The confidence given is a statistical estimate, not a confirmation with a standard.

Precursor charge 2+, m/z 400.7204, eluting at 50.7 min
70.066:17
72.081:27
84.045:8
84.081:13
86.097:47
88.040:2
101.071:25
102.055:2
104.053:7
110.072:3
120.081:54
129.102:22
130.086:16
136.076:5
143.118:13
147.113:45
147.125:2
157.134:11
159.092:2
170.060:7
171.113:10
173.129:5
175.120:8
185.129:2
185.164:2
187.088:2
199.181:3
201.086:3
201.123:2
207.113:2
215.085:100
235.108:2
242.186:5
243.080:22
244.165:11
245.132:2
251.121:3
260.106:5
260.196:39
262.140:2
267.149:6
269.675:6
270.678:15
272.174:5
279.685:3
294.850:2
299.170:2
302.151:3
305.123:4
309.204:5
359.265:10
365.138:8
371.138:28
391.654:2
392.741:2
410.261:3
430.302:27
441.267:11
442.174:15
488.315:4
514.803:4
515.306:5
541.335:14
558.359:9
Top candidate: C[Pyro-carbamidomethyl]VQAVLK [moderate, 70%]
Annotation:
72.081  Imm-V
84.045  Imm-Q-NH3
84.081  Imm-K-NH3
86.097  Imm-L/I
101.071  Imm-Q
129.102  y1-H2O
130.086  y1-NH3
143.118  internal AV-CO
147.113  y1
171.113  internal AV
215.085  a2
242.186  y2-H2O
243.080  b2
260.196  y2
279.685  y5(2+)
299.170  internal VQA
359.265  y3
371.138  b3
430.302  y4
442.174  b4
541.335  y5-NH3
558.359  y5

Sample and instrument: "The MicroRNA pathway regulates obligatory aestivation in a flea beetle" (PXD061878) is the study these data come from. Sampled organism(s): Psylliodes chrysocephalus. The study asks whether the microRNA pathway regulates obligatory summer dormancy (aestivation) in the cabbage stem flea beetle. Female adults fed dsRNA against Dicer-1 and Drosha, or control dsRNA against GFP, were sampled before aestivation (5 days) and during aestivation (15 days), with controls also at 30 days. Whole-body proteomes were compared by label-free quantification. Experimental condition: material: whole body, adult females (pool of 4). Peptides were produced with trypsin as the protease. Mass spectrometer: Q Exactive. Fragmentation method: HCD.